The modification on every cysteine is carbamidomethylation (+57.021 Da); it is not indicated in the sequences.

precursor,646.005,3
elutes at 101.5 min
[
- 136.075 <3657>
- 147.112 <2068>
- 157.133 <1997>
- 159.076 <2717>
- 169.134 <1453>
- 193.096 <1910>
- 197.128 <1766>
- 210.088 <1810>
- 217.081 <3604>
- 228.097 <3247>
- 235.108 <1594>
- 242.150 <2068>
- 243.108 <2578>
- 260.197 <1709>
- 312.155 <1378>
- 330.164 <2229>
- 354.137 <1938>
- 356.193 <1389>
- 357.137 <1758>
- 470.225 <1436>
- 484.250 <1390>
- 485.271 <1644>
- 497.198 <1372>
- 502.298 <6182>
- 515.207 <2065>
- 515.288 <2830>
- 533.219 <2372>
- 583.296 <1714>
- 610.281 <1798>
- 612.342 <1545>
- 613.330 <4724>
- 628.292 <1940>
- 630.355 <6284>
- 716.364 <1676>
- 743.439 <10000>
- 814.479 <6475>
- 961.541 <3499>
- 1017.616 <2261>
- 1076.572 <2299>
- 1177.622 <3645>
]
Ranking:
1. ASSASEIITDFALQNQLK: 99%
Modifications: none
Chemical formula: C84H138N22O30
Matched intensity: 70%
Bond coverage: 11 of 17
Source protein: Probable bifunctional oligoribonuclease and PAP phosphatase NrnA (nrnA, Q8DTN6)
Observed mass: 1934.993 Da
Order not fixed by the main ion series: A1-S2, S3-E6, N15-Q16
Peak identities:
147.112 y1
260.197 y2
502.298 y4
630.355 y5
743.439 y6
814.479 y7
961.541 y8
1076.572 y9
1177.622 y10
159.076 b2
533.219 b6
485.271 y4-NH3
613.330 y5-NH3
228.097 b3-H2O
515.207 b6-H2O
628.292 b7-H2O
217.081 internal SE
242.150 internal LQ
243.108 internal QN
312.155 internal SEI-H2O
330.164 internal SEI
356.193 internal LQN
484.250 internal LQNQ

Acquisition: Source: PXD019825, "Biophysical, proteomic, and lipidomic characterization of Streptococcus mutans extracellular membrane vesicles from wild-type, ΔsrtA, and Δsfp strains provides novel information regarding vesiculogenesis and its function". The sample was prepared from Streptococcus mutans serotype C. Sample conditions: material: cytoplasmic membrane; medium: Terleckyj defined medium; genotype: srtA deletion. The enzyme used for digestion was trypsin. Mass spectrometer: Q Exactive HF.